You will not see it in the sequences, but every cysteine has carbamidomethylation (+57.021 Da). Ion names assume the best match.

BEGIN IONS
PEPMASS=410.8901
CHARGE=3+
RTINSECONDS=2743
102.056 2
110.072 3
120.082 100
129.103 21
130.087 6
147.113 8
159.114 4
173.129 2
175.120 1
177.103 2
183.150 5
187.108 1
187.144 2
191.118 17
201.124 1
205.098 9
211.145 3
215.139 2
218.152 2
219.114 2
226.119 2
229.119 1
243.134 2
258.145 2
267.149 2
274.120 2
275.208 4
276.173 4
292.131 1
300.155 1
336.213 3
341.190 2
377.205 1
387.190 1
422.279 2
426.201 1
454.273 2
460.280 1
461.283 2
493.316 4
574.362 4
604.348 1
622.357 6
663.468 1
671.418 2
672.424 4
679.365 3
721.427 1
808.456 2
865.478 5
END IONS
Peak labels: immonium E = 102.056; immonium F = 120.082; y1-H2O = 129.103; y1-NH3 = 130.087; y1 = 147.113; internal SV-CO = 159.114; internal FG-CO = 177.103; internal SV = 187.108; a2 = 191.118; internal VE-CO = 201.124; internal FG = 205.098; b2 = 219.114; internal VE = 229.119; internal FGS-H2O = 274.120; y2 = 275.208; internal FK = 276.173; internal FGS = 292.131; internal VEA = 300.155; internal SVEA = 387.190; y3 = 422.279; y4 = 493.316; y5-H2O = 604.348; y5 = 622.357; y6 = 721.427; y7 = 808.456; y8 = 865.478
Possible peptides:
  AFFGSVEAFKK - 0.99
Chemical formula: C60H87N13O15
Calculated mass: 1229.6445 Da
Intensity explained: 79%
Backbone bonds with an ion: 9 of 10
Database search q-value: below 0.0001
Precursor neutral mass: 1229.648 Da
Order taken from the database: A1-F2

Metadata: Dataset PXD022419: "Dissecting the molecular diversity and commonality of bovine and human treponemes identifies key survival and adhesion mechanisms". The sample: material: cell pellet. Digest: trypsin. Tandem mass spectra were obtained on Q Exactive.